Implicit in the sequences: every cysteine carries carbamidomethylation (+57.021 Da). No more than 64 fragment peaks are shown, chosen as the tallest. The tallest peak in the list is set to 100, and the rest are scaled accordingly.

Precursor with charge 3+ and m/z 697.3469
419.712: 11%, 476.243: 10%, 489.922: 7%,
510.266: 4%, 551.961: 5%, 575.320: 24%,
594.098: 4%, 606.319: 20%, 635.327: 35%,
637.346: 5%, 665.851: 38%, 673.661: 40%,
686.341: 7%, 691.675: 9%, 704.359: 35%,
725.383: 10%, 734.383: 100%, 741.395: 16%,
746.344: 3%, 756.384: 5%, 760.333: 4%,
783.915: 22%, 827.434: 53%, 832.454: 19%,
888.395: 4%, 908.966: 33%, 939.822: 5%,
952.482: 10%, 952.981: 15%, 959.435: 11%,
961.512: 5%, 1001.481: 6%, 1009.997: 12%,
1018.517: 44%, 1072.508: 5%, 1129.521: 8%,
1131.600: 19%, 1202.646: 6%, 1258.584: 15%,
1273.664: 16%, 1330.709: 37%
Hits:
- AN(deam)SYSVHGAALGEKEVEATR (0.98)
Modified residues: deamidation on N2
Chemical formula: C88H140N26O33
Calculated mass: 2089.0076 Da
Matched intensity: 84%
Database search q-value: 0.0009
Measured neutral mass: 2089.019 Da
Order not fixed by the main ion series: E17-R20
Peak assignments: 476.243: y4+, 575.320: y5+, 635.327: y18+++, 637.346: y12++, 665.851: y13++, 686.341: y6-H2O+, 691.675: parent-NH3+++, 704.359: y6+, 725.383: y14-H2O++, 734.383: y14++, 760.333: b7+, 783.915: y15++, 827.434: y16++, 832.454: y7+, 888.395: b9+, 908.966: y17++, 952.482: y18++, 952.981: y18++ 13C, 959.435: b10+, 961.512: y8+, 1001.481: y9-NH3+, 1009.997: y19++, 1018.517: y9+, 1072.508: b11+, 1129.521: b12+, 1131.600: y10+, 1202.646: y11+, 1258.584: b13+, 1273.664: y12+, 1330.709: y13+

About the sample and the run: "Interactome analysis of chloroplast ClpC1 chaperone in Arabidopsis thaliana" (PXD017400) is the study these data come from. The analysed material came from Arabidopsis thaliana. Strep-Tactin XT affinity purification, SDS-PAGE, 6 gel slices per lane, in-gel trypsin digestion, nanoLC C18 100 min gradient, Q Exactive data-dependent MS/MS. Sample conditions: material: rosette leaf, StrepTactin affinity eluate. Enzyme used for proteolysis: trypsin. Analysis was carried out on Q Exactive.